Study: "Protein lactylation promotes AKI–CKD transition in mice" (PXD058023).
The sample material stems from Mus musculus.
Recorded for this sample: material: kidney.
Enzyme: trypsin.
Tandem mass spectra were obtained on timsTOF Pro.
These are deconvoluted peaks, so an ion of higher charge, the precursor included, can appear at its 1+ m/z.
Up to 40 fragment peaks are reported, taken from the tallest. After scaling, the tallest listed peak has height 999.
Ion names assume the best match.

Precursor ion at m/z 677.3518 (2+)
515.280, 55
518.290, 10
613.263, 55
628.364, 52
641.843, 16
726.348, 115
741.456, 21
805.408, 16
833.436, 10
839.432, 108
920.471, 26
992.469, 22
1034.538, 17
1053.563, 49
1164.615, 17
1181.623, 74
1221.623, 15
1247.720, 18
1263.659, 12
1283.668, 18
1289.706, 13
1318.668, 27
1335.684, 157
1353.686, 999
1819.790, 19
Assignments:
y5 613.263
y6 726.348
y7 839.432
y8 1053.563
y9 1181.623
y10++ 641.843
b4 515.280
b5 628.364
b6 741.456
ID: ATQK(+86.04)ILDM(+15.99)FGK 0.90
Modified residues: hydroxyisobutyrylation on K4 and oxidation on M8 | Elemental formula: C60H100N14O19S | Precursor error: -8.8 ppm | Share of listed intensity explained: 28% | Bond coverage: 6 of 10 | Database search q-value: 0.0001 | Taxon: Mus musculus | Precursor neutral mass: 1352.689 Da